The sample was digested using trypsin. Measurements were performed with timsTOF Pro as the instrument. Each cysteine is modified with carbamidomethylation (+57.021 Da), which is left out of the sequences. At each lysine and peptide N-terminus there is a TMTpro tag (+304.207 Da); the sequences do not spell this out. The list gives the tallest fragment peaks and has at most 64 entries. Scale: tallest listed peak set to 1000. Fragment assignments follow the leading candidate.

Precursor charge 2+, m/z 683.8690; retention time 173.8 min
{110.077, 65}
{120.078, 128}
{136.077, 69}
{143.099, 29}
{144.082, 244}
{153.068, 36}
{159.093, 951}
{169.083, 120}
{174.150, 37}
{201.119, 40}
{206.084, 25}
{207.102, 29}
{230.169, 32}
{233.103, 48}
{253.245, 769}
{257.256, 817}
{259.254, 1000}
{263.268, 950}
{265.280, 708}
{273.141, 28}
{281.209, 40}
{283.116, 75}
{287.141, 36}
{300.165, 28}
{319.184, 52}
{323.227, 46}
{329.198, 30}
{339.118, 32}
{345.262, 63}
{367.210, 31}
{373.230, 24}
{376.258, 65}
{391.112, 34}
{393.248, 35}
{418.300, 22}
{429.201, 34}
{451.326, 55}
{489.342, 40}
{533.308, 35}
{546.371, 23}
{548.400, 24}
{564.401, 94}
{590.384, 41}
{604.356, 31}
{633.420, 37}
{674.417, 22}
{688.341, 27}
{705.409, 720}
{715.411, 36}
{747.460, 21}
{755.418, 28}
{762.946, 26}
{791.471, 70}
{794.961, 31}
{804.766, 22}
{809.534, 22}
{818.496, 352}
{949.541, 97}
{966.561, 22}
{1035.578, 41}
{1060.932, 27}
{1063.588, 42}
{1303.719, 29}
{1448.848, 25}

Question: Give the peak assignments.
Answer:
- 159.093: imm. W
- 705.409: b4
- 818.496: b5
- 949.541: b6
- 376.258: b1
- 1063.588: b7
- 590.384: b3
- 489.342: b2

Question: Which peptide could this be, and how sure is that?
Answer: ALTDLMNWV
Posterior probability: 99%

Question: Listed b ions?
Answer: b1, b2, b3, b4, b5, b6 and b7.

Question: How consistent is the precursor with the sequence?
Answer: The theoretical m/z is 683.8716, which gives an error of -3.9 ppm.

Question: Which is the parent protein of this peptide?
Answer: Prostaglandin reductase 1 (H671_2g5770, A0A061ILI0), residues 416 to 424 (not unique: other genes encoding it, 2).